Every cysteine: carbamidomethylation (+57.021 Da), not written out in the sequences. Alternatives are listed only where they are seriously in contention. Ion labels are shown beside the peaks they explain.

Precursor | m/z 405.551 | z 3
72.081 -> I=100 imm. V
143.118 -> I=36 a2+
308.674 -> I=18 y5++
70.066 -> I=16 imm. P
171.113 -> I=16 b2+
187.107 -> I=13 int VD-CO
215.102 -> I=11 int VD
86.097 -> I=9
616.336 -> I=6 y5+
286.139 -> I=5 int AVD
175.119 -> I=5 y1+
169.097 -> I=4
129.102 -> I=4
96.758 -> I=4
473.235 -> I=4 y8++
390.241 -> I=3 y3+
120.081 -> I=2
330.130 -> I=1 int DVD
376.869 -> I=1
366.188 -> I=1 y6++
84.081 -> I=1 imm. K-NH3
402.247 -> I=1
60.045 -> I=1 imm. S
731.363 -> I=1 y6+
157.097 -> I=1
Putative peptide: VAVDVDPESKR - very strong
Modifications: none; Calculated monoisotopic mass: 1213.6303 Da; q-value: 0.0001; Protein match: Aconitate hydratase, mitochondrial (TRIADDRAFT_35443, B3RMW1); Residues: 521-531; Measured neutral mass: 1213.631 Da; Residues whose order the peaks leave open: V1-A2, D4-V5, P7-E8, S9-K10

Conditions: In terms of species, the sample is from Trichoplax sp. H2. Peptides were generated by digestion with trypsin. MS/MS on Q Exactive, fragmentation by HCD.